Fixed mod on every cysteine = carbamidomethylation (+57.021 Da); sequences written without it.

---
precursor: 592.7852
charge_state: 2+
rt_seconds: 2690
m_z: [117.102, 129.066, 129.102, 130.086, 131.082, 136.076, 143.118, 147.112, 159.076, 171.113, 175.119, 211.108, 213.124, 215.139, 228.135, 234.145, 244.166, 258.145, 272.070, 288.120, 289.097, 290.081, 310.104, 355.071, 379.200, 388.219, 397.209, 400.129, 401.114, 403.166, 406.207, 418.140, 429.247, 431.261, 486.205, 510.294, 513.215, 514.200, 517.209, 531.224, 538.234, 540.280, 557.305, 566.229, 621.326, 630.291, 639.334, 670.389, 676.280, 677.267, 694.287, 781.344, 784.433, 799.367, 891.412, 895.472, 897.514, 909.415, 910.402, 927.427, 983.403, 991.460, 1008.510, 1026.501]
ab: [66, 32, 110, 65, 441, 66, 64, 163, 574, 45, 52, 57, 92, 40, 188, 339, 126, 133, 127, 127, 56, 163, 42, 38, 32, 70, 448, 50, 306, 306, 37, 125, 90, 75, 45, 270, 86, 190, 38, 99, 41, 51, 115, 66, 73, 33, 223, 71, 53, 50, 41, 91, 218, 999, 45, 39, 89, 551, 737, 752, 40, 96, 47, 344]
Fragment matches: 147.11 [y1 +K], 234.15 [y2 +S], 397.21 [y3 +Y], 510.29 [y4 +L], 639.33 [y5 +E], 799.37 [y6 +C], 927.43 [y7 +Q], 1026.50 [y8 +V], 159.08 [b2 +SA], 258.15 [b3 +V], 129.10 [y1-H2O], 130.09 [y1-NH3], 379.20 [y3-H2O], 621.33 [y5-H2O], 909.42 [y7-H2O], 910.40 [y7-NH3], 131.08 [a2], 143.12 [int. AV-CO], 171.11 [int. AV], 228.14 [int. VQ], 272.07 [int. CE-H2O], 289.10 [int. QC], 290.08 [int. CE], 400.13 [int. QCE-H2O], 403.17 [int. CEL], 418.14 [int. QCE], 517.21 [int. VQCE], 531.22 [int. QCEL], 566.23 [int. CELY], 136.08 [Y immonium]
Assignment: SAVQCELYSK (almost certain, 99%)
Elemental formula: C50H81N13O18S
Calculated monoisotopic mass: 1183.5543 Da
Explained intensity: 74%
Protein: Peptidase S1 domain-containing protein (g.1350, A0A1B6G4D0)
Neutral mass: 1183.556 Da
Residues the ladder does not order: S1-A2
Likely interfering peptide: SAEINIQGQPK, charge 2, m/z 592.82; its peaks: 244.17 [y2], 288.12 [b3], 429.25 [y4], 557.31 [y5], 670.39 [y6], 784.43 [y7], 897.51 [y8]

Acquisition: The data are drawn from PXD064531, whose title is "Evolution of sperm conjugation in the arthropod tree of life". Peptides were generated by digestion with trypsin. These spectra were measured on Orbitrap Fusion Lumos.